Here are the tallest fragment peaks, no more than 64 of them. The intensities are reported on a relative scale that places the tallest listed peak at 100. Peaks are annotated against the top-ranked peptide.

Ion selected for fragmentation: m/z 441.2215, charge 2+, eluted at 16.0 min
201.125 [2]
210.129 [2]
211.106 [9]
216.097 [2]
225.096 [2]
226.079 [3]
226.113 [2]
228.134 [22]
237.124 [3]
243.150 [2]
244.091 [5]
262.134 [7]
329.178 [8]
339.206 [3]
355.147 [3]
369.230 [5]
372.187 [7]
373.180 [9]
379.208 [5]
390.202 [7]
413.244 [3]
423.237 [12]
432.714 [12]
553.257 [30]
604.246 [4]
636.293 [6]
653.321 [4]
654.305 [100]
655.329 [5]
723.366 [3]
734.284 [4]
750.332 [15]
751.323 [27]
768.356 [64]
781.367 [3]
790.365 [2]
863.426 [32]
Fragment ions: 211.106 [b2-NH3] | 216.097 [internal NT] | 228.134 [b2] | 244.091 [internal QD] | 329.178 [b3] | 372.187 [y3-H2O] | 390.202 [y3] | 432.714 [p-NH3 2+] | 553.257 [y4] | 636.293 [y5-H2O] | 654.305 [y5] | 750.332 [y6-H2O] | 751.323 [y6-NH3] | 768.356 [y6]
Sequences that fit: {"LNTYQDK": "99%"}
Mods: none | Molecular formula: C38H60N10O14 | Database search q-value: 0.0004 | Measured neutral mass: 880.428 Da | Order not fixed by the main ion series: Q5-K7

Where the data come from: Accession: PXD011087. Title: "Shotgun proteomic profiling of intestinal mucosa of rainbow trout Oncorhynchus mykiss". The biological source of the sample is Oncorhynchus mykiss. The proteins had been digested by trypsin. For these measurements the instrument was TripleTOF 5600.